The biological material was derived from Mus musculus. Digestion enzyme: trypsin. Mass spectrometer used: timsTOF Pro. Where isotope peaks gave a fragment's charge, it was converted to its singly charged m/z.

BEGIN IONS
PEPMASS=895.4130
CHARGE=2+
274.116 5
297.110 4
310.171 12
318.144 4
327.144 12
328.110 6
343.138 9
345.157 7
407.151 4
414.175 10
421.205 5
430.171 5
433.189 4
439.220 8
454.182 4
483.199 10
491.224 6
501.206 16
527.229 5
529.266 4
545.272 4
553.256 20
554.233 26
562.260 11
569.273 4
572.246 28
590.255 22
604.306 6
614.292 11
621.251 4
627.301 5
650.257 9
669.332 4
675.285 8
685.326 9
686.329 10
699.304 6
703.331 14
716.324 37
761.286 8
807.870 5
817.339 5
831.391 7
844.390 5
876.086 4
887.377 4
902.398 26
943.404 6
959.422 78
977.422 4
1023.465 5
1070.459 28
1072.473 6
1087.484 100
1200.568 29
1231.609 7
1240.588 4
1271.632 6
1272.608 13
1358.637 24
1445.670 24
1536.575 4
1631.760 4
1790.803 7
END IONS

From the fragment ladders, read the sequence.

Precursor at m/z 895.4130 and 2+, hence neutral mass 1788.811 Da.

The y ions, taken from the C-terminus, build up from water plus a proton (19.018):
y2 310.171: +291.153 = a gap consistent with K + Y
y3 439.220: +129.049 = E
y4 553.256: +114.036 = N
y5 716.324: +163.068 = Y
y6 902.398: +186.074 = W
y7 959.422: +57.024 = G
y8 1087.484: +128.062 = Q
y9 1200.568: +113.084 = L/I
y11 1358.637: +158.069 = a gap consistent with A + S, or G + T
y12 1445.670: +87.033 = S
y13 1631.760: +186.090 = W
MH+ - last y ion: 158.06 = a gap consistent with A + S, or G + T

Reading from the N-terminal end, the b series starts at a proton (1.007):
b(n) 345.157: +344.150 = a gap, left open
b(n) 590.255: +245.098 = a gap consistent with M + N
b(n) 703.331: +113.076 = L/I
b(n) 831.391: +128.060 = Q

So far the sequence reads {158.06}WS{158.069}LQGWYNE{291.153}, with masses in place of the unread parts. Read L as L or I.

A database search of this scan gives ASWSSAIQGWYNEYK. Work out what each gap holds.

AS weighs 158.069, for the gap of 158.06.
SA weighs 158.069, for the gap of 158.069.
YK weighs 291.158, for the gap of 291.153.
Peptide mass: 1788.811 Da (calculated).

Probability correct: 99%
Ions assigned: int SW 274.12 | y2 310.17 | b3-H2O 327.14 | b3 345.16 | b4-H2O 414.18 | y3-H2O 421.21 | y3 439.22 | b5-H2O 501.21 | y4 553.26 | a6 562.26 | b6-H2O 572.25 | b6 590.26 | y10-H2O++ 627.30 | b7-H2O 685.33 | y5-NH3 699.30 | b7 703.33 | y5 716.32 | y13-NH3++ 807.87 | b8 831.39 | y6 902.40 | y7 959.42 | y8-NH3 1070.46 | y8 1087.48 | y9 1200.57 | y11 1358.64 | y12 1445.67 | y13 1631.76